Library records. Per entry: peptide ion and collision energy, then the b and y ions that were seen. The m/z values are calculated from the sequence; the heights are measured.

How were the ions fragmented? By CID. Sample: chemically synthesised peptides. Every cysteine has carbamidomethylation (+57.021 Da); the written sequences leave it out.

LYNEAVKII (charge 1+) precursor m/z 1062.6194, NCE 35
[373.281,3] (y3)
[472.349,2] (y4)
[520.240,2] (b4)
[543.386,1] (y5)
[591.277,7] (b5)
[672.429,3] (y6)
[690.346,22] (b6)
[786.472,3] (y7)
[818.441,8] (b7)
[931.525,100] (b8)

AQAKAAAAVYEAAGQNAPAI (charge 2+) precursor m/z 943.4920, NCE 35
[271.140,1] (b3)
[371.229,26] (y4)
[399.235,4] (b4)
[470.272,9] (b5)
[485.272,15] (y5)
[541.309,15] (b6)
[573.301,1] (b12++)
[608.820,3] (b13++)
[612.346,24] (b7)
[613.330,9] (y6)
[670.352,22] (y7)
[683.383,28] (b8)
[701.360,3] (b15++)
[741.389,31] (y8)
[758.381,14] (b16++)
[782.452,100] (b9)
[793.900,5] (b17++)
[808.426,7] (y17++)
[812.426,32] (y9)
[842.426,55] (b18++)
[843.944,18] (y18++)
[877.945,4] (b19++)
[907.973,9] (y19++)
[945.515,3] (b10)
[1074.558,46] (b11)
[1104.532,89] (y11)
[1145.595,49] (b12)
[1203.600,16] (y12)
[1216.632,82] (b13)
[1273.654,12] (b14)
[1274.638,16] (y13)
[1345.675,11] (y14)
[1401.712,41] (b15)
[1416.712,4] (y15)
[1487.749,4] (y16)
[1515.755,69] (b16)

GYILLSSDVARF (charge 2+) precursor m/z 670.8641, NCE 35
[322.187,6] (y2)
[334.176,5] (b3)
[393.224,5] (y3)
[447.260,7] (b4)
[447.738,1] (y8++)
[492.293,3] (y4)
[560.344,18] (b5)
[560.822,5] (y10++)
[588.325,100] (b11++)
[607.320,6] (y5)
[647.376,8] (b6)
[694.352,8] (y6)
[734.408,2] (b7)
[781.384,19] (y7)
[849.435,2] (b8)
[894.468,9] (y8)
[948.504,5] (b9)
[1007.552,5] (y9)
[1019.541,9] (b10)
[1175.642,7] (b11)

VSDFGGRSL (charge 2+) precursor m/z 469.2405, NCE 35
[187.108,21] (b2)
[216.632,2] (y4++)
[219.134,6] (y2)
[302.135,22] (b3)
[375.235,3] (y3)
[376.190,15] (y7++)
[403.693,23] (b8++)
[419.706,5] (y8++)
[432.257,35] (y4)
[449.203,40] (b4)
[489.278,100] (y5)
[506.225,13] (b5)
[563.246,2] (b6)
[636.346,46] (y6)
[719.347,7] (b7)
[751.373,84] (y7)
[806.379,8] (b8)
[838.405,19] (y8)